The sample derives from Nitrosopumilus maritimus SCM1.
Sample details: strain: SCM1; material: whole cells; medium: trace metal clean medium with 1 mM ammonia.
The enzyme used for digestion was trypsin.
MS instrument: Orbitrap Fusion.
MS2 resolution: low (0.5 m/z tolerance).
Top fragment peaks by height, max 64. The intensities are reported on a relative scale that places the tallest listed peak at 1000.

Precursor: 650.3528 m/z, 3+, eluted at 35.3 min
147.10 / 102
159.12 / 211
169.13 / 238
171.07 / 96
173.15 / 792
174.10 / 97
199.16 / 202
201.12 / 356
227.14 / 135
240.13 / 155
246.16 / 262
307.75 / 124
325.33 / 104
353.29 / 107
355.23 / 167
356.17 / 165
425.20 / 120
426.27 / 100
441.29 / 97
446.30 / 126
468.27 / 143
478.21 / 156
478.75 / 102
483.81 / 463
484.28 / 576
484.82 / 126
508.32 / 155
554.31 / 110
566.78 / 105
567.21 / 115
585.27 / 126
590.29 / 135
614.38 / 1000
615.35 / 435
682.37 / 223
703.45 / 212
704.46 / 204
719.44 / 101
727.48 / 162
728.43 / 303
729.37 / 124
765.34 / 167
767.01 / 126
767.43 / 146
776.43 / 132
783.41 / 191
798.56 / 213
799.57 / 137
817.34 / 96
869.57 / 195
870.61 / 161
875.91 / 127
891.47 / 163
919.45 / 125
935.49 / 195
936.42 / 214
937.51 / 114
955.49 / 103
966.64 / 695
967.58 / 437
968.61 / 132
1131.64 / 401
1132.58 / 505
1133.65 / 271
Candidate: TVPTPEEQTPAAIPAWIK
ID confidence: 0.90
PTMs: none; Theoretical neutral mass: 1948.0306 Da; Mass error: +3.1 ppm; Bonds covered: 8 of 17; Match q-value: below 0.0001; From protein: Peptidase (Nmar_1648, A9A1M9); Species: Nitrosopumilus maritimus
Annotated peaks:
y1	147.10
imm(W)	159.12
a2	173.15
b2	201.12
y5++	307.75
y3	446.30
y9++	484.28
y5	614.38
y5 iso1	615.35
y6	727.48
y7	798.56
y7 iso1	799.57
y8	869.57
y9	966.64
y9 iso1	967.58